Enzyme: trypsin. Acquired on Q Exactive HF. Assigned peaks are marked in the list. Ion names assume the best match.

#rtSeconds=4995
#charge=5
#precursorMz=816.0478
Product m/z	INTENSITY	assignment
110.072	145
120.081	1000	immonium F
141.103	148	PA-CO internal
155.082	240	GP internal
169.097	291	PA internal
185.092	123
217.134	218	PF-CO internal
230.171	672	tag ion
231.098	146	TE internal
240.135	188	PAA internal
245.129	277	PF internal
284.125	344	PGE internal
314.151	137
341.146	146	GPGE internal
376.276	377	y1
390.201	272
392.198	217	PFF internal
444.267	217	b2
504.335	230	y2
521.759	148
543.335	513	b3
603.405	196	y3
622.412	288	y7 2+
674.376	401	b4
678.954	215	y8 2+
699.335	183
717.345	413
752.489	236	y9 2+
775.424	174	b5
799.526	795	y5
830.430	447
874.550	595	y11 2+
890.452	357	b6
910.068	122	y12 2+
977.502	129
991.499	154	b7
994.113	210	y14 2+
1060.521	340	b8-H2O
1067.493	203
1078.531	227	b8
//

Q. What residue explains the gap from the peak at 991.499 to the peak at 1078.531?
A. A gap of 87.032 fits serine (S), residue mass 87.032.

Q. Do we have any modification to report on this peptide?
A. Yes, the peptide carries a TMT 6/10/11-plex tag on the N-terminus, a TMT 6/10/11-plex tag on K27 and a TMT 6/10/11-plex tag on K32.

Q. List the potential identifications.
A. (tmt)-DVVMTDTSITEEQAGPGEPAAPFFISK(tmt)PVVQK(tmt) (confident, 99%)

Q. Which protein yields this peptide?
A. Titin (Ttn, A2ASS6), residues 1063 to 1094.

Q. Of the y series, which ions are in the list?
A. y1, y2, y3, y5, y7, y8, y9, y11, y12 and y14.

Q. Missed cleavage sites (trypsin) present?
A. It has none.

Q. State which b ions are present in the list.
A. b2, b3, b4, b5, b6, b7 and b8.